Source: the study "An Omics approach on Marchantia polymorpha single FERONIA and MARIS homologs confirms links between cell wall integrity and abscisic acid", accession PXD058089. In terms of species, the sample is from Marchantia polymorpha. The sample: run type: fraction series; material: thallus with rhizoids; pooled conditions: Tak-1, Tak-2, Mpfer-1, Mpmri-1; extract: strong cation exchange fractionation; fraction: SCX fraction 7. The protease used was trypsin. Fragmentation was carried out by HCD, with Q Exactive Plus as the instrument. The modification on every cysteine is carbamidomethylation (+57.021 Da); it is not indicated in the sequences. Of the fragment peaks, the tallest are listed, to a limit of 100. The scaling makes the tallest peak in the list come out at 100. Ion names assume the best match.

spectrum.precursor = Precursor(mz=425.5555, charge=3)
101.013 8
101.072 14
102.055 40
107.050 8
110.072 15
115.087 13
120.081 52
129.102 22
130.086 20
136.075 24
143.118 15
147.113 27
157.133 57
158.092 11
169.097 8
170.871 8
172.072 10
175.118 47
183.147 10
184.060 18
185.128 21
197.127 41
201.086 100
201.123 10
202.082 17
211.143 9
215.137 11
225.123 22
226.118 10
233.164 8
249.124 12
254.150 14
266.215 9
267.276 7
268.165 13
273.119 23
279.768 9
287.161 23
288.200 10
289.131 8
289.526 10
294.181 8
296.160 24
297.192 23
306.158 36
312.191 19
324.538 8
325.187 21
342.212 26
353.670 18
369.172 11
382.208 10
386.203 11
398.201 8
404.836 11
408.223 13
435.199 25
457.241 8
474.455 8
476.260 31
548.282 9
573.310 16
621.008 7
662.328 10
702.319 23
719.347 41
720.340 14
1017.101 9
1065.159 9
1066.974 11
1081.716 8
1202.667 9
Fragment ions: y1 +R 175.118; y2 +M 306.158; y3 +E 435.199; y4 +L 548.282; y5 +N 662.328; y6 +G 719.347; b2 +AL 185.128; b4 +SN 386.203; b5 +A 457.241; y1-NH3 158.092; y2-NH3 289.131; y6-NH3 702.319; b3-H2O 254.150; b4-NH3 369.172; a2 157.133; internal SNA 273.119; E immonium 102.055
Top hit: ALSNAVGNLEMR
Confidence: secure, 99%
Theoretical neutral mass: 1273.6449 Da; Precursor mass error: -0.2 ppm; Backbone bonds with an ion: 9 of 11; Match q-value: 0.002; Species: Marchantia polymorpha; Measured neutral mass: 1273.645 Da; Order not fixed by the main ion series: A1-L2, S3-N4